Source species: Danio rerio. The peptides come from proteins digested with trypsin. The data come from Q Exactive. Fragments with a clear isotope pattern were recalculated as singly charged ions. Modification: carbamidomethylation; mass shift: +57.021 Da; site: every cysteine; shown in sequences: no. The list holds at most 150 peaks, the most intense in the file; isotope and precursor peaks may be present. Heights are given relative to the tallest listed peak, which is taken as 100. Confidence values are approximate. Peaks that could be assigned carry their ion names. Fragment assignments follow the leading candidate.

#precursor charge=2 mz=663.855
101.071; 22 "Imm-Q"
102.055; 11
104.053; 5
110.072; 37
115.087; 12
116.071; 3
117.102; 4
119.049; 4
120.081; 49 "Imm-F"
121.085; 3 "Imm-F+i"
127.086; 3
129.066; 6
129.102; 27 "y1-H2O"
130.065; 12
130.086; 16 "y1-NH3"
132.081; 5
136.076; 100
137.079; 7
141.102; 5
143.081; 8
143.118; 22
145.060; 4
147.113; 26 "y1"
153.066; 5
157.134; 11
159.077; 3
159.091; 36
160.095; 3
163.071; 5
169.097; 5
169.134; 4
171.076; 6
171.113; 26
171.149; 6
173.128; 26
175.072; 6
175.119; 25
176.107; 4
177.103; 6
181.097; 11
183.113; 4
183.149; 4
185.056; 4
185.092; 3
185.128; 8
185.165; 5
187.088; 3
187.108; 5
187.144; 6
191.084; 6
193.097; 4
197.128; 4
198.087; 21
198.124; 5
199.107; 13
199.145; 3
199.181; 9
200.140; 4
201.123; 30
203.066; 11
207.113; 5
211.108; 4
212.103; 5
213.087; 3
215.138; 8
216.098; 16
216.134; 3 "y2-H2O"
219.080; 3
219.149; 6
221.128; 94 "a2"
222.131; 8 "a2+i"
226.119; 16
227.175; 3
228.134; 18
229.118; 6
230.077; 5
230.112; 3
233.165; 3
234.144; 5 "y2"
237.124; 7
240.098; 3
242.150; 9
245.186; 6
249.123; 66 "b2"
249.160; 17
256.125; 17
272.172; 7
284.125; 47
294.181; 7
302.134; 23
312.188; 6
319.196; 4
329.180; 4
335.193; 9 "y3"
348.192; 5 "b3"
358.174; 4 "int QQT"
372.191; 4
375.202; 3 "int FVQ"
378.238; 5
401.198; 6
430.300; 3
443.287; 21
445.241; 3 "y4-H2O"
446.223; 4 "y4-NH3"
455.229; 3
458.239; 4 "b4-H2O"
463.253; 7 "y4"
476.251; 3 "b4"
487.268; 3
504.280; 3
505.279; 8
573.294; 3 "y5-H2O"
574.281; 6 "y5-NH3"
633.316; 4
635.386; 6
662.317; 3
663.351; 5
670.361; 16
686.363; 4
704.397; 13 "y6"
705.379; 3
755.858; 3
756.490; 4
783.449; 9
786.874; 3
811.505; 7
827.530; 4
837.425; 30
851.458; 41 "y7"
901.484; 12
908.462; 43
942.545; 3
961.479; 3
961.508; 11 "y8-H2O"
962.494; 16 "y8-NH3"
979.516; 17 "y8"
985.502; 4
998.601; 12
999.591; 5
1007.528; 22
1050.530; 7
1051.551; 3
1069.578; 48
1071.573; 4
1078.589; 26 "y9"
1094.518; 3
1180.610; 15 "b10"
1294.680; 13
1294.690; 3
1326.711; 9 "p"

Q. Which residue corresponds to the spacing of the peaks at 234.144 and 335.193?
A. The residue mass of threonine (T) is 101.048, which matches the gap of 101.049.

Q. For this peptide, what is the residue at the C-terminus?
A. K = lysine.

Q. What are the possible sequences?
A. TFVQFLQQTSK (0.99)

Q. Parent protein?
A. DNA helicase (atrx, A0A8M9QKH6), residues 352 to 362.

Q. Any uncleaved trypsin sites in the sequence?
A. No missed cleavages.

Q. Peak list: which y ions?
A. y1, y2, y3, y4, y6, y7, y8 and y9.

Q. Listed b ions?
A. b2, b3, b4 and b10.